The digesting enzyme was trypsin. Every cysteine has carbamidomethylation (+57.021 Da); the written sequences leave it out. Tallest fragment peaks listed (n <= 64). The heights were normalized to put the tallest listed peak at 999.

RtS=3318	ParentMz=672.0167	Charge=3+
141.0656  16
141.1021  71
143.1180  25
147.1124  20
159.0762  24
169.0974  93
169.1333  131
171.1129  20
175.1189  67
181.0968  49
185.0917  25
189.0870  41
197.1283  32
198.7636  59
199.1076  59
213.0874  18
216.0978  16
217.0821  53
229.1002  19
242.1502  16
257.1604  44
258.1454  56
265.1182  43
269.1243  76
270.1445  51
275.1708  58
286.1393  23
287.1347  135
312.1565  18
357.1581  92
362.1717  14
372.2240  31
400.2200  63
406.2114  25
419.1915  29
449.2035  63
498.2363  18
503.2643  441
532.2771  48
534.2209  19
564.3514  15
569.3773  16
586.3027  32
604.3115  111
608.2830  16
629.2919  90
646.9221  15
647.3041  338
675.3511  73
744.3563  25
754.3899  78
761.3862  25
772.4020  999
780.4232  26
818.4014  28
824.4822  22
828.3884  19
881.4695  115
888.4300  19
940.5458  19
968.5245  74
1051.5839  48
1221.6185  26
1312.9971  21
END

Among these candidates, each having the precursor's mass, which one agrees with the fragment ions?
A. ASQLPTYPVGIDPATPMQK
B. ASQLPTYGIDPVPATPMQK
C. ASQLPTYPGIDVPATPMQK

It is B, ASQLPTYGIDPVPATPMQK.

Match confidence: 0.99
Annotation: 141.07: b2-H2O, 141.10: int PA-CO, 143.12: int GI-CO, 147.11: y1, 159.08: b2, 169.10: int PA, 169.13: int PV-CO, 171.11: int GI, 181.10: int PT-H2O, 185.09: int DP-CO, 197.13: int PV, 199.11: int PT, 213.09: int DP, 216.10: int SQ, 229.10: int PM, 242.15: int QL, 257.16: y2-H2O, 258.15: y2-NH3, 265.12: int TY, 269.12: b3-H2O, 270.14: int PAT, 275.17: y2, 286.14: int GID, 287.13: b3, 312.16: int DPV, 357.16: int PMQ, 362.17: int PTY, 372.22: a4, 400.22: b4, 406.21: y3, 419.19: int PTYG, 449.20: int YGID, 498.24: int PATPM, 503.26: y4, 532.28: int PTYGI, 586.30: y5-H2O, 604.31: y5, 647.30: int PTYGID, 675.35: y6, 744.36: b7-NH3, 754.39: y7-H2O, 761.39: b7, 772.40: y7, 818.40: b8, 968.52: y9
Probably mixed in: EYGLTSEYILR, charge 2, m/z 672.35; its peaks: 175.12: y1, 564.35: y4, 780.42: y6, 881.47: y7, 1051.58: y9